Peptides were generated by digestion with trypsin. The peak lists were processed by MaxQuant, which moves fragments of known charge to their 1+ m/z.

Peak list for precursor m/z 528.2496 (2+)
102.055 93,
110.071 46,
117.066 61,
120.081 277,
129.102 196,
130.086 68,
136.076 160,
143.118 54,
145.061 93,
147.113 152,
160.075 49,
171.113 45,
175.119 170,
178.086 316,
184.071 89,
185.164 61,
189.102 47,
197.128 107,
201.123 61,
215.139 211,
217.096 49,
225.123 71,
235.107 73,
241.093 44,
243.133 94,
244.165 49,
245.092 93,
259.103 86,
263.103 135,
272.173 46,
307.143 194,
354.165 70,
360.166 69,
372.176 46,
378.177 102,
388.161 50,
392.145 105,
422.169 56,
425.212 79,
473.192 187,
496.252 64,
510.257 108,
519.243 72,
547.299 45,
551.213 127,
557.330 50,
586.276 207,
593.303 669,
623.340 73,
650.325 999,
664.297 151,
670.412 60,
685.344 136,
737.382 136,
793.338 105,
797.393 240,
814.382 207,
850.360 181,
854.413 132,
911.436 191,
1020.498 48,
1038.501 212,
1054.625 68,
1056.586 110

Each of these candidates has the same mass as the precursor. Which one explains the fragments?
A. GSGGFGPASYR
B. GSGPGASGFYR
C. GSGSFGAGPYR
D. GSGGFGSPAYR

A. Ion matches (b and y): 10 for A, 4 for B, 4 for C and 8 for D.

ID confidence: 99%
Labelled peaks:
m/z 175.119: y1 +R
m/z 425.212: y3 +SY
m/z 496.252: y4 +A
m/z 593.303: y5 +P
m/z 650.325: y6 +G
m/z 797.393: y7 +F
m/z 854.413: y8 +G
m/z 911.436: y9 +G
m/z 145.061: b2 +GS
m/z 259.103: b4 +GG
m/z 184.071: b3-H2O
m/z 241.093: b4-H2O
m/z 388.161: b5-H2O
m/z 117.066: a2
m/z 519.243: p-H2O^2+
m/z 120.081: imm(F)
m/z 136.076: imm(Y)